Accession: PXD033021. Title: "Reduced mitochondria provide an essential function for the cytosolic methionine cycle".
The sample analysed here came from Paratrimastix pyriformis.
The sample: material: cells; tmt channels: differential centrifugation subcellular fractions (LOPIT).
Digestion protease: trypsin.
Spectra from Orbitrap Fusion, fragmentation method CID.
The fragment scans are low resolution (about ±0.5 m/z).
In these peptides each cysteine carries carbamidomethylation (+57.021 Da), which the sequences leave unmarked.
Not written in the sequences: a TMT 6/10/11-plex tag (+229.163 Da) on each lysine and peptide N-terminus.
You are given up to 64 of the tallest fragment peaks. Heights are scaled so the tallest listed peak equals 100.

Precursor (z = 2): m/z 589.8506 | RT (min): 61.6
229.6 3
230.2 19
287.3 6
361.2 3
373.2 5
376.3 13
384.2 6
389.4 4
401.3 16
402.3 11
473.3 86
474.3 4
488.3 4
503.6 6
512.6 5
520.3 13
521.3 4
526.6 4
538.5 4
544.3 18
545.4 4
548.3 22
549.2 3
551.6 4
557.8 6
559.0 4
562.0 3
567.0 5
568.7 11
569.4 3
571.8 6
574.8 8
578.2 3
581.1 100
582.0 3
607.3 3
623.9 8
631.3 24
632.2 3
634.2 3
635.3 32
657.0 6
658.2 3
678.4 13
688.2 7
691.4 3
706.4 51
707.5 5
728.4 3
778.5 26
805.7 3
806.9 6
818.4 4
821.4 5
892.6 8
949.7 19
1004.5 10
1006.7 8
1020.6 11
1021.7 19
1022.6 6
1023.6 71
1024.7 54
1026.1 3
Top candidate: GNFSAPK
Confidence: 99%
Modified residues: only the fixed ones; Calculated mass: 1177.6861 Da; Precursor error: +0.5 ppm; Protein match: Pre-mRNA-splicing factor RSE1 (PAPYR_6125, A0ABQ8UH97); Organism: Paratrimastix pyriformis; Observed mass: 1177.687 Da; Termini: one end was not made by the enzyme; Residues whose order the peaks leave open: none
Peak labels: b1 287.3; a2 373.2; y1 376.3; b2-17 384.2; b2 401.3; y2 473.3; y2 iso1 474.3; a3 520.3; y3 544.3; y3 iso1 545.4; b3 548.3; b3 iso1 549.2; prec-18^2 581.1; a4 607.3; y4 631.3; y4 iso1 632.2; b4 635.3; a5 678.4; b5 706.4; b5 iso1 707.5; y5 778.5; y6 892.6